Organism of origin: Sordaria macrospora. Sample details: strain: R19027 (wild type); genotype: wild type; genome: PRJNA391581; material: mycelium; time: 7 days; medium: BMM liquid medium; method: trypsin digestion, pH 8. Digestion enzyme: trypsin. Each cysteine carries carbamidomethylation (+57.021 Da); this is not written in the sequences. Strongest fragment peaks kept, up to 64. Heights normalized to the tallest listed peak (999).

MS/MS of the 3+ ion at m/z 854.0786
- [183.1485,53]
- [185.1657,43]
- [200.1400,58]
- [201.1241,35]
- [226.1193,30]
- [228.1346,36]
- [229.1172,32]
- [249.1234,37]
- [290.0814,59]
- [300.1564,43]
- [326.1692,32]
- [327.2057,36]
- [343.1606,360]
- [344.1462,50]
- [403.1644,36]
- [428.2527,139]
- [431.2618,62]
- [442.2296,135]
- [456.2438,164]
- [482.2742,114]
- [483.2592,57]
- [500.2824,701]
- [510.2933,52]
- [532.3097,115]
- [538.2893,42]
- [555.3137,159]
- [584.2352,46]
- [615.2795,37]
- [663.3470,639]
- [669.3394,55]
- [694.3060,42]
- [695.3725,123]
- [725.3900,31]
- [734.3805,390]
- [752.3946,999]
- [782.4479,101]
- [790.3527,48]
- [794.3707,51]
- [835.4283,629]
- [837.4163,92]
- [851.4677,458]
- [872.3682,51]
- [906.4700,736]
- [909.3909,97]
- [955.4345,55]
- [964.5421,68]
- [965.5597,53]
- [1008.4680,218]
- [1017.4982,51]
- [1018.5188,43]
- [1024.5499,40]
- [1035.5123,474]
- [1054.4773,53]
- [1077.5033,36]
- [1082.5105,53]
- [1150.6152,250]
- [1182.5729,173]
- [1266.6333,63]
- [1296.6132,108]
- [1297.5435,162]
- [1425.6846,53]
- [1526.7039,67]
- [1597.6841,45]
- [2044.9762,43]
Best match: AKGDN[Ammonia-loss]DPLDVCEIGELVGYTGQVK (leaning, 70%); something unlisted (doubtful, 30%)
Observed mass: 2559.214 Da
Peaks accounted for:
431.2618	y4
532.3097	y5
695.3725	y6
752.3946	y7
851.4677	y8
964.5421	y9
1150.6152	y11
200.1400	b2
584.2352	b6
794.3707	b8
909.3909	b9
1008.4680	b10
1297.5435	b12
734.3805	y7-H2O
538.2893	y10-H2O^2
300.1564	int EIG
326.1692	int DPL
403.1644	int CEI